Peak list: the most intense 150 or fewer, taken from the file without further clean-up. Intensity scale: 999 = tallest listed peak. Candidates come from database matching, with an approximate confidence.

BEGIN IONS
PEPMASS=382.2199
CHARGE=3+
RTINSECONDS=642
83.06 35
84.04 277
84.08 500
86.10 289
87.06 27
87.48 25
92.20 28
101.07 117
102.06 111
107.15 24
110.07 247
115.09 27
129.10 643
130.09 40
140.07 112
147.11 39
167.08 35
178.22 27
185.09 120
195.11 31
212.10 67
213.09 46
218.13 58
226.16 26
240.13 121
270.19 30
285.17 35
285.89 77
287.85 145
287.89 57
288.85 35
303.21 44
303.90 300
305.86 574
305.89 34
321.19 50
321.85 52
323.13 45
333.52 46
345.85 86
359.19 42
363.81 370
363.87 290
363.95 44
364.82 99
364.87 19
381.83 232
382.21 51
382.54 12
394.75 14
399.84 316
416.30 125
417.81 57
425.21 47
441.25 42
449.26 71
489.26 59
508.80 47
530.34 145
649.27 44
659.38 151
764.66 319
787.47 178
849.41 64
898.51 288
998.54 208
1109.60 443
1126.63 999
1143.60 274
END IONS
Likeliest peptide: QTQKENLRK
Chance of being right: 99%
Mods: none
Calculated monoisotopic mass: 1143.6360 Da
Explained intensity: 36%
Source protein: Large ribosomal subunit protein uL29 (RPL35, P42766)
Protein's organism: Homo sapiens
Neutral mass: 1143.638 Da
Order not fixed by the main ion series: T2-Q3
Annotated peaks:
- y1-H2O, 129.10
- imm(K-NH3), 84.08
- imm(L/I), 86.10
- y7-NH3, 898.51
- imm(E-H2O), 84.04
- b8, 998.54
- y6, 787.47
- y5, 659.38
- y4, 530.34
- y3, 416.30
- a1, 101.07
- imm(E), 102.06
- y7-H2O^2+, 449.26
- b2-H2O, 212.10
- y5-H2O^2+, 321.19
- y8^2+, 508.80
- b2-NH3, 213.09
- y2, 303.21
- y1-NH3, 130.09
- y1, 147.11
- imm(N), 87.06

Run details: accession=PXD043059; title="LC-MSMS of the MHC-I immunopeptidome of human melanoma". Species sampled: Homo sapiens. Recorded for this sample: extract: MHC class I immunoprecipitated peptides. These are peptides measured without any protease digest. Source instrument: orbitrap.